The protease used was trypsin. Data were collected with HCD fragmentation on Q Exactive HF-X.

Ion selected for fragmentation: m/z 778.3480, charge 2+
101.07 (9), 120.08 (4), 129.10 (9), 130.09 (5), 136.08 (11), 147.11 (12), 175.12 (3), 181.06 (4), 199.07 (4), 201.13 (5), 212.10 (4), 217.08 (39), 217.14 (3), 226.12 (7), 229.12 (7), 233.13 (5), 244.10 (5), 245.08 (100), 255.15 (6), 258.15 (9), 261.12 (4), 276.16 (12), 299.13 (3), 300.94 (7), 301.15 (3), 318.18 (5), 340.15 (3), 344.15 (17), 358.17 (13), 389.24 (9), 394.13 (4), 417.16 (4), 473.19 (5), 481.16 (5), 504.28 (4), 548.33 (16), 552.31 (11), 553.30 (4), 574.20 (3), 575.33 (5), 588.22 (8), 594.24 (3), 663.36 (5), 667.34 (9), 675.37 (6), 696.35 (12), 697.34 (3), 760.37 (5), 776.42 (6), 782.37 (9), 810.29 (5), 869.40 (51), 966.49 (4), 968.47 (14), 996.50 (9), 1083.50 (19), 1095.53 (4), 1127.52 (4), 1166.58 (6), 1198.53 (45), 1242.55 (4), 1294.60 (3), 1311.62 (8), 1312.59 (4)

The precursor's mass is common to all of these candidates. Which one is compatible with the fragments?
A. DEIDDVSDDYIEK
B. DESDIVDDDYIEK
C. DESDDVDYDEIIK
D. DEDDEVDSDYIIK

Option: A; peptide: DEIDDVSDDYIEK. Series b and y, matched ions: 14 for A, 7 for B, 3 for C and 3 for D.

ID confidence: 99%
Peaks accounted for: 129.10 y1-H2O, 130.09 y1-NH3, 136.08 immonium Y, 147.11 y1, 201.13 int ID-CO, 217.08 a2, 229.12 int ID, 245.08 b2, 258.15 y2-H2O, 276.16 y2, 340.15 b3-H2O, 344.15 int IDD, 358.17 b3, 389.24 y3, 473.19 b4, 481.16 int SDDY, 552.31 y4, 588.22 b5, 667.34 y5, 782.37 y6, 869.40 y7, 968.47 y8, 1083.50 y9, 1198.53 y10, 1311.62 y11